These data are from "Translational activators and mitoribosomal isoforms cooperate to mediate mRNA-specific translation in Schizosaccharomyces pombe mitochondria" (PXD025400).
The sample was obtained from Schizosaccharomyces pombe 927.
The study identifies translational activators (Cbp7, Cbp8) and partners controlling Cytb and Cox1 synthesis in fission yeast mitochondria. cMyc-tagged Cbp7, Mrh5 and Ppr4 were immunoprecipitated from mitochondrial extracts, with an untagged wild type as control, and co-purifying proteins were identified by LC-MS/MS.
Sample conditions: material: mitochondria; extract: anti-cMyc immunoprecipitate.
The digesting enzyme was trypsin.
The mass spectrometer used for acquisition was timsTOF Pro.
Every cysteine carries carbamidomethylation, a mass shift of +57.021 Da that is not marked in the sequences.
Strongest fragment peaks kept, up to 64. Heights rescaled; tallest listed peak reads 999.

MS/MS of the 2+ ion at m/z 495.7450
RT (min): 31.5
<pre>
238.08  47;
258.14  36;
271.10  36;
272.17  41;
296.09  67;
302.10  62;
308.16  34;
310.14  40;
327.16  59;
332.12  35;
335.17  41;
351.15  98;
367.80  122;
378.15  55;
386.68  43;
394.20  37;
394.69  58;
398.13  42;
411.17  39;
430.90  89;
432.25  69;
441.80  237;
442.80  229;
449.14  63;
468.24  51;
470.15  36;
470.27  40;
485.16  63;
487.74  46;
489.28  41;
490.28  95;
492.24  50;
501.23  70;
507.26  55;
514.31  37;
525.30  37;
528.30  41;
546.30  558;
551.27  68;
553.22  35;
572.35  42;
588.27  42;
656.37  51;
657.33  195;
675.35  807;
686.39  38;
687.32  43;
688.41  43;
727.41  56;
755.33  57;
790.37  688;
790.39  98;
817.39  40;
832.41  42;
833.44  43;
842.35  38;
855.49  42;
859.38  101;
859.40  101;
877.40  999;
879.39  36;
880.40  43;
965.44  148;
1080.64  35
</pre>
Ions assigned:
y(4): 432.25
y(5) +G: 489.28
y(6) +G: 546.30
y(7) +E: 675.35
y(8) +D: 790.37
y(9) +S: 877.40
y(7)-H2O: 657.33
y(8)-H2O²⁺: 386.68
internal-DEG: 302.10
Likeliest peptide: ISDEGGGISR, 99%
Modified residues: none | Backbone bonds with an ion: 6 of 9 | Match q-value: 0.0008 | From protein: [Pyruvate dehydrogenase (acetyl-transferring)] kinase, mitochondrial (pkp1, Q9P6P9) | Location: 334-343 | Species: Schizosaccharomyces pombe | Order not fixed by the main ion series: G7-R10